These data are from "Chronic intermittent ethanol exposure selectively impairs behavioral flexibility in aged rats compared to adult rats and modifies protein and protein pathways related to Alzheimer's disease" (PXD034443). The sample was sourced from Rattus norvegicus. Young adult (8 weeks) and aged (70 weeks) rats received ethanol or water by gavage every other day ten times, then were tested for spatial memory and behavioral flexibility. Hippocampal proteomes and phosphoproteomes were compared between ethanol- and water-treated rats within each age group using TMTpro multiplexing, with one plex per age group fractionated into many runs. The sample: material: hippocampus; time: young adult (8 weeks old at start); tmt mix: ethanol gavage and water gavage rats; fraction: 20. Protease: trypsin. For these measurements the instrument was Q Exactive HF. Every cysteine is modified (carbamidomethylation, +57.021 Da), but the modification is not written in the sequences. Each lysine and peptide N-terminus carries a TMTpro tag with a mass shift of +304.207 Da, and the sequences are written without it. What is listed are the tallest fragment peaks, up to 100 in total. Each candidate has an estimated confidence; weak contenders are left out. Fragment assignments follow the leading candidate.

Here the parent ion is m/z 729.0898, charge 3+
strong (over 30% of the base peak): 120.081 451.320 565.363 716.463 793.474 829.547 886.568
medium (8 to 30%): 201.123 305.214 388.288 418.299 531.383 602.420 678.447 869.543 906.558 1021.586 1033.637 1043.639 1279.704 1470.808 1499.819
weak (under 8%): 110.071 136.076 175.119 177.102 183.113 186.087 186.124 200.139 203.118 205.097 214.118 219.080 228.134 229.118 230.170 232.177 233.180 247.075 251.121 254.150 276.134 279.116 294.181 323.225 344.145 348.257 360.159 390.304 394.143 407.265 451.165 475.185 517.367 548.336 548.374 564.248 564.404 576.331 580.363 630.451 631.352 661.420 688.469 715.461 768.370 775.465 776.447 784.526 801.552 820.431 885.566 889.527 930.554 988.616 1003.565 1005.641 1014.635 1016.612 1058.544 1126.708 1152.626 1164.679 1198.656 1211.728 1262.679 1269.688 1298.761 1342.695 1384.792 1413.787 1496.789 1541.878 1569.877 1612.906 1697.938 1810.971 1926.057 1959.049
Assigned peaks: 120.08 is imm F, 177.10 is internal GF-CO, 186.09 is internal AN, 200.14 is internal NL-CO, 201.12 is internal DI-CO, 205.10 is internal GF, 219.08 is internal MD-CO, 228.13 is internal NL, 229.12 is internal DI, 247.08 is internal MD, 251.12 is internal FM-CO, 279.12 is internal FM, 305.21 is whole tag, 344.15 is internal DID, 360.16 is internal MDI, 390.30 is a1, 394.14 is internal FMD, 418.30 is b1, 451.17 is internal GFMD, 451.32 is y1, 475.19 is internal MDID, 531.38 is b2, 548.34 is y2-NH3, 565.36 is y2, 602.42 is b3, 661.42 is y3-NH3, 678.45 is y3, 688.47 is a4, 716.46 is b4, 775.47 is y4-H2O, 776.45 is y4-NH3, 793.47 is y4, 801.55 is a5, 829.55 is b5, 869.54 is b6-NH3, 886.57 is b6, 889.53 is y5-NH3, 906.56 is y5, 1005.64 is a7, 1016.61 is b7-NH3, 1021.59 is y6, 1033.64 is b7, 1152.63 is y7, 1164.68 is b8, 1262.68 is b9-NH3, 1279.70 is b9
Call: ILANLGFMDIDLNK (0.99)
Mods: only the fixed ones; Chemical formula: C87[13C]14H167N19[15N]4O27S; Precursor mass error: +0.1 ppm; Backbone bonds with an ion: 13 of 13; Source protein: Glutamate receptor 1 (Gria1, P19490); Residues: 229-242; Taxon: Rattus norvegicus; Precursor neutral mass: 2184.248 Da; Order not fixed by the main ion series: none